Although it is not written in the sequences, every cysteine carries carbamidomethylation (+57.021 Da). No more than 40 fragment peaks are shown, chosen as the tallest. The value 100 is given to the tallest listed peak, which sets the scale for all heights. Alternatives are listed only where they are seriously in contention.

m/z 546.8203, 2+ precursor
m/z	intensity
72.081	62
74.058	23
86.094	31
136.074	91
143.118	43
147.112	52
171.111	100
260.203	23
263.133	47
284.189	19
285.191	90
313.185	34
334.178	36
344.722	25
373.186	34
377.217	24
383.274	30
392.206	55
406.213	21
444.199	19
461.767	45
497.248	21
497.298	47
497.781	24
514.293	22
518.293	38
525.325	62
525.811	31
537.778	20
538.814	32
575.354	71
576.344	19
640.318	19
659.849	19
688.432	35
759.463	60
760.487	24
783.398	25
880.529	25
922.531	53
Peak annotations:
imm V: 72.081
imm L/I: 86.094
imm Y: 136.074
a2: 143.118
y1: 147.112
b2: 171.111
b3: 334.178
y6 2+: 344.722
y8 2+: 461.767
y9 2+: 497.298
b5: 518.293
y5: 575.354
y6: 688.432
y7: 759.463
y8: 922.531
Peptide matches:
1. VAYALSK(+43.01)GLK: uncertain
2. VAYALSKGLK(+43.01): outside chance
The peaks do not settle the modification site.

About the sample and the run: Species: Morus alba. Sample conditions: material: suspension culture cells; extract: total protein, phenol extraction, tryptic digest. The digestion used trypsin. Note that the data were acquired on 6550 iFunnel Q-TOF LC/MS with CID fragmentation.